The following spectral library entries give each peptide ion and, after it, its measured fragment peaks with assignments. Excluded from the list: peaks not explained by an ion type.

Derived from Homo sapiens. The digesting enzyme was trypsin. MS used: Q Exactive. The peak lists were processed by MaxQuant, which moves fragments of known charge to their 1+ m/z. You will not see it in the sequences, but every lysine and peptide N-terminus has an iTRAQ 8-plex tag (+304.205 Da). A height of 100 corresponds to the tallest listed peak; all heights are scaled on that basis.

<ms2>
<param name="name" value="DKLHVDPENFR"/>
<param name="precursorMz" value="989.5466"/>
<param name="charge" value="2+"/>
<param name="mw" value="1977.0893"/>
<x>175.120 305.213 420.240 436.232 645.304 662.328 777.352 852.544 876.421 965.632 980.554 1013.474 1102.692 1126.569 1201.769 1316.780 1558.872 1978.104</x>
<I>5 3 6 4 3 77 3 2 1 2 2 4 2 2 2 37 8 100</I>
<label>"y1" "whole tag" "b1" "y3" "y5-NH3" "y5" "y6" "b2" "y7" "b3" "p-H2O^2+" "y8" "b4" "y9" "b5" "b6" "y10" "p"</label>
</ms2>
Estimated confidence: firm